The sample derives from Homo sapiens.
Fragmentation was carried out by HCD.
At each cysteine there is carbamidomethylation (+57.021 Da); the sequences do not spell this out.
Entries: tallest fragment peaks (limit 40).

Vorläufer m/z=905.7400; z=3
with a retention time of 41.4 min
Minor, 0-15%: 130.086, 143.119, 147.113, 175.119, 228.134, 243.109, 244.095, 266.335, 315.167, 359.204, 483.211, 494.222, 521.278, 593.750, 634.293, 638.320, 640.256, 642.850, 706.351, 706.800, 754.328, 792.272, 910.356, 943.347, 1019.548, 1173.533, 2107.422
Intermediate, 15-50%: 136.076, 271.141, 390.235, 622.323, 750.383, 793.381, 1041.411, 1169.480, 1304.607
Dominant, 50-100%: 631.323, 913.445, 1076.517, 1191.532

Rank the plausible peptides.
VGNPEHM(ox)EMQQNLDYYQTMSGVK
How sure: 0.90
Other possibilities: VGNPEHMEM(ox)QQNLDYYQTMSGVK, 0.05
Too few site-determining ions to place the modification firmly.

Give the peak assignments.
130.09 y1-NH3 | 136.08 immonium Y | 147.11 y1 | 228.13 int NL | 243.11 int QN | 271.14 b3 | 390.24 y4 | 521.28 y5 | 622.32 y6 | 634.29 b6 | 640.26 b11-H2O²⁺ | 750.38 y7 | 754.33 b13-NH3²⁺ | 913.45 y8 | 1041.41 b9 | 1076.52 y9 | 1169.48 b10 | 1173.53 y10-H2O | 1191.53 y10 | 1304.61 y11

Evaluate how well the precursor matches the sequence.
The calculated m/z comes out at 905.7331, for an error of +7.6 ppm.

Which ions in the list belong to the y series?
y1, y4, y5, y6, y7, y8, y9, y10 and y11.

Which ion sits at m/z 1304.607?
Ion y11 is the peak at m/z 1304.607: the last 11 residues (LDYYQTMSGVK), charge 1+.

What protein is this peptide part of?
Prolyl 3-hydroxylase 1 (P3H1, Q32P28), residues 171 to 193.